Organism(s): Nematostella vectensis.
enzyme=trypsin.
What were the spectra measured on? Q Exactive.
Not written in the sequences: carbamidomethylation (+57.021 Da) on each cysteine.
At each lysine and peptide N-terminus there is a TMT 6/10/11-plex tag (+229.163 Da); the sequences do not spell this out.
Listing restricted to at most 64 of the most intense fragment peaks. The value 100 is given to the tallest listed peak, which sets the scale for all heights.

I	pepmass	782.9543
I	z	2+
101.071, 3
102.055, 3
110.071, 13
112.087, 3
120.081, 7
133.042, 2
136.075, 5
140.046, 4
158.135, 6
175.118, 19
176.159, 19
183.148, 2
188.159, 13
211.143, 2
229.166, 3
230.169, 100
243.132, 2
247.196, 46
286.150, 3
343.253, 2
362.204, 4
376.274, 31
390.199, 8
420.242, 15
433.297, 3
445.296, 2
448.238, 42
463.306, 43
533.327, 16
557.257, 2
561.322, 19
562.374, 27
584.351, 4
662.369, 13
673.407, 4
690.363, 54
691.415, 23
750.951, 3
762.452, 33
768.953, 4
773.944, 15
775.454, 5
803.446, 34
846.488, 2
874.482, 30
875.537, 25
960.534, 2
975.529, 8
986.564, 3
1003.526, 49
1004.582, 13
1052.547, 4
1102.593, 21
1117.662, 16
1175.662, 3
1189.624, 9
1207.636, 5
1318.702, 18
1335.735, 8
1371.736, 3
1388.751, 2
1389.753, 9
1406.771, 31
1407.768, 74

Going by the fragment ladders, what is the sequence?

At charge 2+, a precursor m/z of 782.9543 gives a neutral mass of 1563.894 Da.

From the C-terminus, the y series, with water plus one proton (19.018) as its origin:
y1 376.274: +357.256 = K(+229.16)
y2 463.306: +87.032 = S
y3 562.374: +99.068 = V
y4 691.415: +129.041 = E
y5 762.452: +71.037 = A
y6 875.537: +113.085 = L/I
y7 1004.582: +129.045 = E
y8 1117.662: +113.080 = L/I
Gap between the last y ion and the whole peptide (MH+): 447.24 = a gap (could be A + M(+15.99), or M + S, after taking off the terminal +229.16, in either order)

Starting from a proton (1.007), the b series reads from the N-terminus:
b? 448.238: +447.231 = a gap (could be A + M(+15.99), or M + S, after taking off the terminal +229.16, in either order)
b? 561.322: +113.084 = L/I
b? 690.363: +129.041 = E
b? 803.446: +113.083 = L/I
b? 874.482: +71.036 = A
b? 1003.526: +129.044 = E
b? 1102.593: +99.067 = V
b? 1189.624: +87.031 = S
Last b ion to whole peptide (MH+, less water): 357.27 = K(+229.16)

That gives {447.231}LELAEVSK; these steps do not settle the rest. Leu and Ile weigh the same, so both are written L.

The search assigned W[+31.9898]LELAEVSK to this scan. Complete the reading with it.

- [+229.1629]-W[+31.9898]: calculated 447.232, observed 447.231
The peptide's calculated mass is 1563.891 Da.

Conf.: 90%
Fragment annotation: 230.169 [tag ion], 690.363 [b3], 1003.526 [b6], 463.306 [y2], 448.238 [b1], 803.446 [b4], 762.452 [y5], 376.274 [y1], 874.482 [b5], 562.374 [y3], 875.537 [y6], 691.415 [y4], 1102.593 [b7], 561.322 [b2], 533.327 [a2], 1117.662 [y8], 420.242 [a1], 773.944 [prec-H2O++], 1004.582 [y7], 662.369 [a3], 1189.624 [b8], 975.529 [a6], 775.454 [a4], 673.407 [y4-H2O], 986.564 [y7-H2O], 102.055 [imm. E], 846.488 [a5], 445.296 [y2-H2O], 243.132 [int. LE]